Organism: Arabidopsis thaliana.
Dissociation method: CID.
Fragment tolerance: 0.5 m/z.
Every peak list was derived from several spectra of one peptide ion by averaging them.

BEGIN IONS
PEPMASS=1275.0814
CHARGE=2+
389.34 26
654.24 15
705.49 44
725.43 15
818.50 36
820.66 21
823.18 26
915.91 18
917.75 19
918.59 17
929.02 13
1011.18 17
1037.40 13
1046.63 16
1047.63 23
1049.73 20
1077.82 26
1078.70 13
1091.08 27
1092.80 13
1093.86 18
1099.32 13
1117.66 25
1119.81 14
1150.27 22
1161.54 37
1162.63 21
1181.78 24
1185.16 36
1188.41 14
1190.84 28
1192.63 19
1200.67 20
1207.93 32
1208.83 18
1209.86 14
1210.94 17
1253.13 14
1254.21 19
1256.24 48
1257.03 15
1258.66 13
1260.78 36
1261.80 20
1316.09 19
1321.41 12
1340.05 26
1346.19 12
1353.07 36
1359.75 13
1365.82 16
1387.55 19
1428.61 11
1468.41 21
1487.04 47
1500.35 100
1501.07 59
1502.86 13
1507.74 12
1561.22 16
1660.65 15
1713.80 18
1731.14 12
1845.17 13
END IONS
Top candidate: [Dimethyl]-YGS[Phospho]APGSFLN[Deamidated]SVVDEVIGGGSSNAR (very likely, 90%)
Modified residues: dimethylation on the N-terminus, phosphorylation on S3 and deamidation on N10 | Formula: C106H166N29O42P | Calculated monoisotopic mass: 2548.1483 Da | Bond coverage: 7 of 24 | Protein's organism: Arabidopsis thaliana | Order not shown by the fragments: Y1-S11, G18-R25
Fragment assignments: 389.34 [b4-H3PO4], 705.49 [y8], 818.50 [y9], 917.75 [y10], 1046.63 [y11], 1161.54 [y12], 1260.78 [y13], 1261.80 [y13 isotope], 1359.75 [y14], 1713.80 [b16-H2O]